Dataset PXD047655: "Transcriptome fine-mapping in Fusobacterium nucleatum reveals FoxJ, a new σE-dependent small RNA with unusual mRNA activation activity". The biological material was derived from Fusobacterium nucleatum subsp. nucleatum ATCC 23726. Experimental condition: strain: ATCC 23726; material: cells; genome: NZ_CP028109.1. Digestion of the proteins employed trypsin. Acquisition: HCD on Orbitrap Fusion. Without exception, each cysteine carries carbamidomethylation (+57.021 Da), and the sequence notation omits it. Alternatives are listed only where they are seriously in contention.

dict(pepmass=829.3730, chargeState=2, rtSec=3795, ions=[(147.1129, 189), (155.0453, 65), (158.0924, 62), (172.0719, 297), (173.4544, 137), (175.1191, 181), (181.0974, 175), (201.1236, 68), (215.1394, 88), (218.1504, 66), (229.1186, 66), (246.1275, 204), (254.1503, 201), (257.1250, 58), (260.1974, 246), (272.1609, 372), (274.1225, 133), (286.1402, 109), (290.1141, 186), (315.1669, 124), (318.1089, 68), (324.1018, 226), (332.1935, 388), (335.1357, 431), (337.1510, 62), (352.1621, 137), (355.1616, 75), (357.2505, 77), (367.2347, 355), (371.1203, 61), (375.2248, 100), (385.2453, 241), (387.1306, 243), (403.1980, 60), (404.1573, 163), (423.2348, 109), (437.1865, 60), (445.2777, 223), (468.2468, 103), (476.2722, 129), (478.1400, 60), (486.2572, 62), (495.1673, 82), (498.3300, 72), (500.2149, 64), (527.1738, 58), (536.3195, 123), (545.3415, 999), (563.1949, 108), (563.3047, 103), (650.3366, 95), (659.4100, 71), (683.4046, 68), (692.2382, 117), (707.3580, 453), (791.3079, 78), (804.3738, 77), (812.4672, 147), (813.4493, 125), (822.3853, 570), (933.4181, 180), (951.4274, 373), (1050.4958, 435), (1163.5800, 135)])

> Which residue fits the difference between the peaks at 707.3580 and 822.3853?
Measured gap 115.0273 versus residue mass 115.0269: a match to asparagine (N) with deamidation.

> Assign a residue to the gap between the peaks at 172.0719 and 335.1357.
A residue mass of 163.0633, that of tyrosine (Y), matches the observed gap of 163.0638.

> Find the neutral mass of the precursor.
Using (m/z − 1.00728) × 2, the mass is 1656.731 Da.

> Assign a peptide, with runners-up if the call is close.
1. GNYCIVEN[Deamidated]GSSTDLK [99%]

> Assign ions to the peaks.
- 147.1129: y_1
- 155.0453: b_2-NH3
- 172.0719: b_2
- 260.1974: y_2
- 318.1089: b_3-NH3
- 335.1357: b_3
- 375.2248: y_3
- 437.1865: internal-YCI
- 476.2722: y_4
- 478.1400: b_4-NH3
- 495.1673: b_4
- 563.3047: y_5
- 650.3366: y_6
- 707.3580: y_7
- 804.3738: y_8-H2O
- 822.3853: y_8
- 933.4181: y_9-H2O
- 951.4274: y_9
- 1050.4958: y_10
- 1163.5800: y_11

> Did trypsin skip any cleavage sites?
None present.

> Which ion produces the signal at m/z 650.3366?
m/z 650.3366 = y_6; the last 6 residues (SSTDLK), charge 1+.

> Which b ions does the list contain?
b2, b3 and b4.

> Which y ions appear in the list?
y1, y2, y3, y4, y5, y6, y7, y8, y9, y10 and y11.